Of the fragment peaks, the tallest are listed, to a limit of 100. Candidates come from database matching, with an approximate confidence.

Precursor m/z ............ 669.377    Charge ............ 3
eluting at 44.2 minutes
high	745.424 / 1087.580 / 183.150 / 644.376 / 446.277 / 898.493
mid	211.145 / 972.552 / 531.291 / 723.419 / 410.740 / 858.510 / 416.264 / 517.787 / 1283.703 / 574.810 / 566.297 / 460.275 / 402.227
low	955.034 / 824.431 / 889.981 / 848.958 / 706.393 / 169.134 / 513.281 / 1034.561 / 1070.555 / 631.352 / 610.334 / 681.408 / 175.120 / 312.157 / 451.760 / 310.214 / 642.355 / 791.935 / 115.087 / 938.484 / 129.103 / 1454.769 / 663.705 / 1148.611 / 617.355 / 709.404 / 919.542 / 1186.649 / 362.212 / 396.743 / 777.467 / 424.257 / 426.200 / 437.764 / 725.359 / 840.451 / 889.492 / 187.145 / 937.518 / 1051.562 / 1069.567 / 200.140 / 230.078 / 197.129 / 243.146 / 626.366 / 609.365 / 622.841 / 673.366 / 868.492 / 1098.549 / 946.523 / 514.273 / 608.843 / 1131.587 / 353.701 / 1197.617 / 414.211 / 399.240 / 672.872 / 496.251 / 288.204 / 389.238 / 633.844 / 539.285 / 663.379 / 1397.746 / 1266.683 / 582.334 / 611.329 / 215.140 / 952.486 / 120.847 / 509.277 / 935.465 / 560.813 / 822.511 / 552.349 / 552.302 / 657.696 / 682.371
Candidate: PIVNKGNPVDNLTIDQLR
Estimated probability: 99%
PTMs: none
Calculated monoisotopic mass: 2005.0956 Da
Intensity explained: 84%
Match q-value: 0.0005
Protein match: Phosphate-binding protein (pstS, Q728X5)
Protein positions: 109-126
Protein's organism: Nitratidesulfovibrio vulgaris
Precursor neutral mass: 2005.109 Da
Cleavage: one end was not made by the enzyme
Annotation:
169.13  internal-PV-CO
175.12  y1
183.15  a2
187.15  internal-LT-CO
197.13  internal-PV
211.15  b2
215.14  internal-LT
230.08  internal-DN
243.15  internal-NK
288.20  y2
310.21  b3
312.16  internal-PVD
353.70  b7-NH3(2+)
362.21  b7(2+)
399.24  y3-NH3
402.23  b8-NH3(2+)
410.74  b8(2+)
414.21  internal-NKGN
416.26  y3
424.26  b4
426.20  internal-NPVD
451.76  b9-NH3(2+)
460.28  b9(2+)
509.28  b10-NH3(2+)
513.28  y4-H2O
517.79  b10(2+)
531.29  y4
539.29  internal-PVDNL
552.35  b5
566.30  b11-NH3(2+)
574.81  b11(2+)
622.84  b12-NH3(2+)
626.37  y5-H2O
631.35  b12(2+)
633.84  y11-NH3(2+)
642.36  y11(2+)
644.38  y5
663.38  prec-H2O(3+)
663.71  prec-NH3(3+)
672.87  b13-H2O(2+)
673.37  b13-NH3(2+)
706.39  b7-NH3
723.42  b7
745.42  y6
791.94  y14(2+)
840.45  y15-NH3(2+)
848.96  y15(2+)
858.51  y7
889.49  y16-H2O(2+)
889.98  y16-NH3(2+)
898.49  y16(2+)
919.54  b9
946.52  y17-NH3(2+)
955.03  y17(2+)
972.55  y8
1034.56  b10
1069.57  y9-H2O
1070.56  y9-NH3
1087.58  y9
1131.59  b11-NH3
1148.61  b11
1186.65  y10
1266.68  y11-NH3
1283.70  y11
1397.75  y12
1454.77  y13

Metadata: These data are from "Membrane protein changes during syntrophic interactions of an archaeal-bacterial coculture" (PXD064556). Species in the dataset: Nitratidesulfovibrio vulgaris str. Hildenborough and Methanococcus maripaludis S2. Sample conditions: material: whole cells; medium: CCMA medium, anaerobic, 37 °C; time: stationary phase. The digestion used trypsin. Instrument: Orbitrap Exploris 480; fragmentation: HCD.